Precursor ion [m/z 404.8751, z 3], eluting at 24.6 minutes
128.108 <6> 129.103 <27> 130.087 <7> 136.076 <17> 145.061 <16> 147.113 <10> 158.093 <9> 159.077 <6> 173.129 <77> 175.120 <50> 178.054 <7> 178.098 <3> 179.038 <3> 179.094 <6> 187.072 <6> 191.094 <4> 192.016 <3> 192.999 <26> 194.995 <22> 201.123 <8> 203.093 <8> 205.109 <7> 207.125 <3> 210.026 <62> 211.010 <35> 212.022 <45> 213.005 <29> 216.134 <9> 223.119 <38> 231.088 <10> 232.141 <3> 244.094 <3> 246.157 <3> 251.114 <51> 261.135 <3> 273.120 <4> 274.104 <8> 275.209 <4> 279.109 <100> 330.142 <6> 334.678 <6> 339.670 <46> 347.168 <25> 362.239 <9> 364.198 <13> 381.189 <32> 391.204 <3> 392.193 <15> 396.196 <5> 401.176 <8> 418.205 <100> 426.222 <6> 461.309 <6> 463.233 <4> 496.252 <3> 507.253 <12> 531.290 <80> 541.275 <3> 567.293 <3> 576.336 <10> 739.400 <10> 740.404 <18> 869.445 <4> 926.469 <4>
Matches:
  SISGEYDVSKK: 90%
PTMs: none; Elemental formula: C52H85N13O20; Calculated monoisotopic mass: 1211.6034 Da; Matched intensity: 16%
Fragment annotation:
128.108 <6>[?] 129.103 <27>[y1-H2O] 130.087 <7>[y1-NH3] 136.076 <17>[imm. Y] 145.061 <16>[?] 147.113 <10>[y1] 158.093 <9>[?] 159.077 <6>[?] 173.129 <77>[a2] 175.120 <50>[?] 178.054 <7>[?] 178.098 <3>[?] 179.038 <3>[?] 179.094 <6>[?] 187.072 <6>[?] 191.094 <4>[?] 192.016 <3>[?] 192.999 <26>[?] 194.995 <22>[?] 201.123 <8>[b2] 203.093 <8>[?] 205.109 <7>[?] 207.125 <3>[?] 210.026 <62>[?] 211.010 <35>[?] 212.022 <45>[?] 213.005 <29>[?] 216.134 <9>[?] 223.119 <38>[?] 231.088 <10>[?] 232.141 <3>[?] 244.094 <3>[?] 246.157 <3>[?] 251.114 <51>[?] 261.135 <3>[?] 273.120 <4>[?] 274.104 <8>[?] 275.209 <4>[y2] 279.109 <100>[?] 330.142 <6>[?] 334.678 <6>[?] 339.670 <46>[?] 347.168 <25>[?] 362.239 <9>[y3] 364.198 <13>[?] 381.189 <32>[?] 391.204 <3>[?] 392.193 <15>[?] 396.196 <5>[?] 401.176 <8>[?] 418.205 <100>[?] 426.222 <6>[?] 461.309 <6>[y4] 463.233 <4>[y8++] 496.252 <3>[?] 507.253 <12>[?] 531.290 <80>[?] 541.275 <3>[?] 567.293 <3>[?] 576.336 <10>[y5] 739.400 <10>[y6] 740.404 <18>[?] 869.445 <4>[?] 926.469 <4>[?]

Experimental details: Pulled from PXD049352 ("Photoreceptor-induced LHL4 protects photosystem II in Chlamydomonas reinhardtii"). The origin of the sample is Chlamydomonas reinhardtii. The study examines how the LHC-like protein LHL4, induced by UV-B and blue light photoreceptor signalling in Chlamydomonas reinhardtii, protects photosystem II under light stress. Crosslinking mass spectrometry was applied to LHL4-containing blue native gel bands from thylakoids to map its interaction with monomeric photosystem II core complexes. Digestion enzyme: trypsin. The mass spectrometer was Orbitrap Exploris 480.